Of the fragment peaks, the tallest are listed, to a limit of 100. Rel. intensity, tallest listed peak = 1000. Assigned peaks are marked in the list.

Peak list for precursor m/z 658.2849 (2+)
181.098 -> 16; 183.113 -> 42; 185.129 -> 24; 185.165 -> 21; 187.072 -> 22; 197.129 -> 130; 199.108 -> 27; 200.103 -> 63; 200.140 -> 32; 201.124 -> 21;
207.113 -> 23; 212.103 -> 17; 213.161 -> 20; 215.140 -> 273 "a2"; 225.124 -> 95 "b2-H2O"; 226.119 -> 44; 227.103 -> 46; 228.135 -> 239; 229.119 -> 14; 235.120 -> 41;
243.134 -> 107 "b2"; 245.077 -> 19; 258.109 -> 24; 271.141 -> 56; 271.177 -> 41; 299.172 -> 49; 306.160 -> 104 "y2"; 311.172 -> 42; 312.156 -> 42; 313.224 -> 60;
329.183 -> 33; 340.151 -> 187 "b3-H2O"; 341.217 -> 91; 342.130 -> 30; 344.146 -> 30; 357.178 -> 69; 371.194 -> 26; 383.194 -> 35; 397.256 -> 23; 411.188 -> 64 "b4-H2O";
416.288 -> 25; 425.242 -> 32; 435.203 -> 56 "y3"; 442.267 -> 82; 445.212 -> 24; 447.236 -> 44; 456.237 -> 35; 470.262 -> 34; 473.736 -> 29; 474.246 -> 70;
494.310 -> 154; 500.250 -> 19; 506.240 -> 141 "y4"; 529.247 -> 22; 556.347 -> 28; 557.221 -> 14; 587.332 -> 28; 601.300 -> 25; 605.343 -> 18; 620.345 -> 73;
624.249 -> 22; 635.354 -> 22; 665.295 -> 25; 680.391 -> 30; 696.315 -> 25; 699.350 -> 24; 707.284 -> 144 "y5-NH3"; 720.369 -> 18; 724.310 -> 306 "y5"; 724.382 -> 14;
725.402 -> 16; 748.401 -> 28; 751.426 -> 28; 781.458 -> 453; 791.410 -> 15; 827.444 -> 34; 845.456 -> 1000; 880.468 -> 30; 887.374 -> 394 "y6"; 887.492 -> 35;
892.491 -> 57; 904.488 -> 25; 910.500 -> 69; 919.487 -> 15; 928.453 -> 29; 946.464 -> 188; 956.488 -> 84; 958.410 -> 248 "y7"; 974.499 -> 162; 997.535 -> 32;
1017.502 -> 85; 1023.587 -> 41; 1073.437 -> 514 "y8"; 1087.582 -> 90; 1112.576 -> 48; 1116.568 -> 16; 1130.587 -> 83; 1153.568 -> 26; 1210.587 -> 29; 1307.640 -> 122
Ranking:
1. ELDAYW[+31.9898]AEMR | 90%
Modified residues: dioxidation on W6 | Theoretical neutral mass: 1314.5551 Da | Error: +0.1 ppm | Bonds covered: 7 of 9 | Residues the ladder does not order: E1-L2, M9-R10

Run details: Sample species: Saccharomyces cerevisiae. Sample details: material: affinity pull-down eluate. Protein digestion was performed with trypsin. Acquisition instrument: Orbitrap Fusion Lumos. The software merged each recognised isotope cluster into one peak at charge 1.